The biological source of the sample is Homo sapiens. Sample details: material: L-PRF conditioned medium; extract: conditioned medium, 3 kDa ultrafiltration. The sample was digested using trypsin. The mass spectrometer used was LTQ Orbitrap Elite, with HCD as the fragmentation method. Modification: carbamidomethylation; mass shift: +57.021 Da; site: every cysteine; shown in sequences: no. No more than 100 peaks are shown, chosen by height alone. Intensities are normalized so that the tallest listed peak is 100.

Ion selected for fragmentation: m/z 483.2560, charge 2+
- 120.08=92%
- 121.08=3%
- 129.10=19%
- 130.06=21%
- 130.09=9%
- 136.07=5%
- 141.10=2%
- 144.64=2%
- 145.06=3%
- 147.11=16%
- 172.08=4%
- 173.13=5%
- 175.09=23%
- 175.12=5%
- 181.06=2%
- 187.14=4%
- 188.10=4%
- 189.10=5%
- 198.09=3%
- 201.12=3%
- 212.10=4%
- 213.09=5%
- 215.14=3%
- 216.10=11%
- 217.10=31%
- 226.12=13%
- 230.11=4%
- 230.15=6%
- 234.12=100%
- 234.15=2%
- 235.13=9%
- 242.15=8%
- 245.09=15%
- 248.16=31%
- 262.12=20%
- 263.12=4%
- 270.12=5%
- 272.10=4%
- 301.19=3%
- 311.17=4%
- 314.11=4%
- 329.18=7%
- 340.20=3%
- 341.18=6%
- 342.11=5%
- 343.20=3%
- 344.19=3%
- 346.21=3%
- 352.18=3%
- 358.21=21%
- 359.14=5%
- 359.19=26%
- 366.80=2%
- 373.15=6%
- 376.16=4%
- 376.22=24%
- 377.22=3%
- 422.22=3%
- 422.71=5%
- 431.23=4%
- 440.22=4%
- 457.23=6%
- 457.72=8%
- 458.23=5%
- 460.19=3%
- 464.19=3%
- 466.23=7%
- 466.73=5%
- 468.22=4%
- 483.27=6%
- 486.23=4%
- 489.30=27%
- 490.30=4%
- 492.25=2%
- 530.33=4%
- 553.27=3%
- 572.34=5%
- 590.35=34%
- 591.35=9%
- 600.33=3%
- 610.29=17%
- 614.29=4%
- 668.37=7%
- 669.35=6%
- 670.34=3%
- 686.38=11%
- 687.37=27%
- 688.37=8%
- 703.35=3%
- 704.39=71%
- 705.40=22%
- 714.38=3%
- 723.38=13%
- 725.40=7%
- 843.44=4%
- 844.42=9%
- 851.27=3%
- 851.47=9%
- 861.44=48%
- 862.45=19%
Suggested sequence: NFNTLQTK - 99%
Modified residues: none | Monoisotopic mass: 964.4978 Da | Error: -0.4 ppm | Intensity explained: 63% | Bonds covered: 7 of 7 | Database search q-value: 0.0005 | Precursor neutral mass: 964.497 Da | Order not fixed by the main ion series: none
Explained peaks: 234.12 [a(2)] | 120.08 [immonium F] | 704.39 [y(6)] | 590.35 [y(5)] | 248.16 [y(2)] | 489.30 [y(4)] | 687.37 [y(6)-NH3] | 359.19 [y(3)-NH3] | 376.22 [y(3)] | 705.40 [y(6) isotope] | 358.21 [y(3)-H2O] | 262.12 [b(2)] | 129.10 [y(1)-H2O] | 147.11 [y(1)] | 245.09 [b(2)-NH3] | 686.38 [y(6)-H2O] | 216.10 [int. NT] | 591.35 [y(5) isotope] | 851.47 [y(7)] | 235.13 [a(2) isotope] | 130.09 [y(1)-NH3] | 688.37 [y(6)-NH3 isotope] | 242.15 [int. LQ] | 329.18 [int. NTL] | 230.15 [y(2)-H2O] | 572.34 [y(5)-H2O] | 359.14 [b(3)-NH3] | 212.10 [int. QT-H2O] | 311.17 [int. NTL-H2O] | 230.11 [int. QT] | 188.10 [int. NT-CO] | 263.12 [b(2) isotope] | 490.30 [y(4) isotope] | 376.16 [b(3)] | 121.08 [immonium F isotope] | 377.22 [y(3) isotope] | 343.20 [int. TLQ] | 198.09 [int. NT-H2O] | 460.19 [b(4)-NH3]